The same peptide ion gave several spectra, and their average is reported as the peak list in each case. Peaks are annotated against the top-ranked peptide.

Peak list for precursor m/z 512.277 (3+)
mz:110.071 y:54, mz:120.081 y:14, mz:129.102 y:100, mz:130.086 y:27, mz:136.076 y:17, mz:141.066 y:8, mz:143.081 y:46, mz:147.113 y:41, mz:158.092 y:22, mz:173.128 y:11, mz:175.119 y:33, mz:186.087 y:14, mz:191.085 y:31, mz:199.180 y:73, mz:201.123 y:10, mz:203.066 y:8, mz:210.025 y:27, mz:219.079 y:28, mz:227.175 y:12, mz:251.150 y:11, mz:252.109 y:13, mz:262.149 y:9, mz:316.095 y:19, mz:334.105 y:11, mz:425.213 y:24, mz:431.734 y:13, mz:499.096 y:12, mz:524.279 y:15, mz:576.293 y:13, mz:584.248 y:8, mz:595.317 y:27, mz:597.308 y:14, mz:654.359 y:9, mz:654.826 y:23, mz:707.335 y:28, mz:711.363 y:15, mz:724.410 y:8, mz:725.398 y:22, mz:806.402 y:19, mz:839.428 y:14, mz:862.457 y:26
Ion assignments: 147.113 = y1+, 654.359 = y6+, 725.398 = y7+, 862.457 = y8+, 431.734 = y8++, 597.308 = y11++, 654.826 = y12++, 711.363 = y13++, 227.175 = b2+, 129.102 = y1-H2O+, 130.086 = y1-NH3+, 199.180 = a2+, 316.095 = int DSM-H2O, 334.105 = int DSM, 110.071 = H immonium
First choice: IIDSMIHAAHNGKK (confident, 99%)
Calculated mass: 1533.8086 Da | Intensity explained: 49% | Bond coverage: 7 of 13 | Protein: Polyphosphate kinase (ppk, P0A7B1)

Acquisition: Derived from Escherichia coli. The peptide ions were fragmented by HCD.